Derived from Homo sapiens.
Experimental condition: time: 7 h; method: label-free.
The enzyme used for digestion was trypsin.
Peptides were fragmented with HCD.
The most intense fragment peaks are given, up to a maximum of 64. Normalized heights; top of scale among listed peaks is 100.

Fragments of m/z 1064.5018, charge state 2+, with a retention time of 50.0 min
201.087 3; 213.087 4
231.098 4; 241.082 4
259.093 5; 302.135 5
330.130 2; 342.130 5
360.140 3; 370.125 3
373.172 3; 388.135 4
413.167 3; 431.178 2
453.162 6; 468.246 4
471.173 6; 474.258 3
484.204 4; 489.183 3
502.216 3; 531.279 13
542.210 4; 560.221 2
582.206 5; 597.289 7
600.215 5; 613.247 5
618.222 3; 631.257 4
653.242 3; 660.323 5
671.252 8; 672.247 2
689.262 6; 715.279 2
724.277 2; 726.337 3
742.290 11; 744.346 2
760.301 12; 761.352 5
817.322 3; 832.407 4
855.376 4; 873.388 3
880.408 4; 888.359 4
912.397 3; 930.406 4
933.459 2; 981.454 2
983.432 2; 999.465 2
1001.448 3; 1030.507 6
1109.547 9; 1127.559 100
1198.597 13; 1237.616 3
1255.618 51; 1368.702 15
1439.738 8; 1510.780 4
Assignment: EEETEAAIGAPPTATEGPETK 99%
PTMs: none
Formula: C89H142N22O38
Calculated mass: 2126.9855 Da
Precursor mass error: +1.6 ppm
Matched intensity: 82%
Backbone bonds with an ion: 15 of 20
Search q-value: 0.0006
Organism: Homo sapiens
What each peak is: internal EA at 201.09; a2 at 231.10; b2-H2O at 241.08; b2 at 259.09; internal TEA at 302.14; a3 at 360.14; b3-H2O at 370.13; internal TEAA at 373.17; b3 at 388.14; internal EGPE at 413.17; internal ETEA at 431.18; internal PPTAT at 468.25; b4-H2O at 471.17; y4 at 474.26; b4 at 489.18; y5 at 531.28; internal PPTATE at 597.29; b5-H2O at 600.22; b5 at 618.22; y6 at 660.32; b6-H2O at 671.25; b6 at 689.26; b7-H2O at 742.29; y7-NH3 at 744.35; b7 at 760.30; y8 at 832.41; b8-H2O at 855.38; b8 at 873.39; b9-H2O at 912.40; b9 at 930.41; y9 at 933.46; b10-H2O at 983.43; b10 at 1001.45; y10 at 1030.51; y11-H2O at 1109.55; y11 at 1127.56; y12 at 1198.60; y13-H2O at 1237.62; y13 at 1255.62; y14 at 1368.70; y15 at 1439.74; y16 at 1510.78